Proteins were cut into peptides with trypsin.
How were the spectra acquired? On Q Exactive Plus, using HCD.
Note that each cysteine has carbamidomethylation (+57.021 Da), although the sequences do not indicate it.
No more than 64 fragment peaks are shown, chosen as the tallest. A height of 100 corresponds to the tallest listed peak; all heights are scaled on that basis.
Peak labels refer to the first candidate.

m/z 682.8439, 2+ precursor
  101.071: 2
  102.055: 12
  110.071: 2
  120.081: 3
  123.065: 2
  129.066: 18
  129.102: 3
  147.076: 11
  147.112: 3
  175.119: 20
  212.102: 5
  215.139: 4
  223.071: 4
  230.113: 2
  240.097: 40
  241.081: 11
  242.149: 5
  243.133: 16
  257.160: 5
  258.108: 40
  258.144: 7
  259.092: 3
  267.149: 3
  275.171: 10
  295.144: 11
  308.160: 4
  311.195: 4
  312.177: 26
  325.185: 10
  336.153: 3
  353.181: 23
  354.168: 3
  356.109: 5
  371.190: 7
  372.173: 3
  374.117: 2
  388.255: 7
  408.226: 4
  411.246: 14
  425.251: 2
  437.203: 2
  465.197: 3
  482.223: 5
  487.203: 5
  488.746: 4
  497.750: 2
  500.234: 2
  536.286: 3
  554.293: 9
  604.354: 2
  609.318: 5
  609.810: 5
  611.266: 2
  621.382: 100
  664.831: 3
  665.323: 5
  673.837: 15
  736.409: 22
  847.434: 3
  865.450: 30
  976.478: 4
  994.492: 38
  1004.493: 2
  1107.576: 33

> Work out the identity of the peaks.
Q immonium	101.071
a1	102.055
H immonium	110.071
y1	175.119
internal LE-CO	215.139
a2	230.113
b2-H2O	240.097
b2-NH3	241.081
internal QL	242.149
internal LE	243.133
b2	258.108
internal EE	259.092
y5++	311.195
y2	312.177
b3-H2O	353.181
b3-NH3	354.168
internal EED-H2O	356.109
b3	371.190
internal LEE	372.173
internal EED	374.117
y3	411.246
b4-H2O	482.223
internal LEED	487.203
y8-H2O++	488.746
y8++	497.750
b4	500.234
y9++	554.293
y5-NH3	604.354
y10-H2O++	609.318
y10-NH3++	609.810
b5-H2O	611.266
y5	621.382
parent-H2O++	673.837
y6	736.409
y7-H2O	847.434
y7	865.450
y8-H2O	976.478
y8	994.492
y9	1107.576

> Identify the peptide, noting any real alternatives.
EQLEEDPIVHR (confidence 99%)

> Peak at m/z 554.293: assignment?
Peak m/z 554.293 -> y9++: the last 9 residues (LEEDPIVHR), charge 2+.

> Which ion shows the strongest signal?
m/z 621.382 is labelled y5, which refers to the last 5 residues (PIVHR), charge 1+.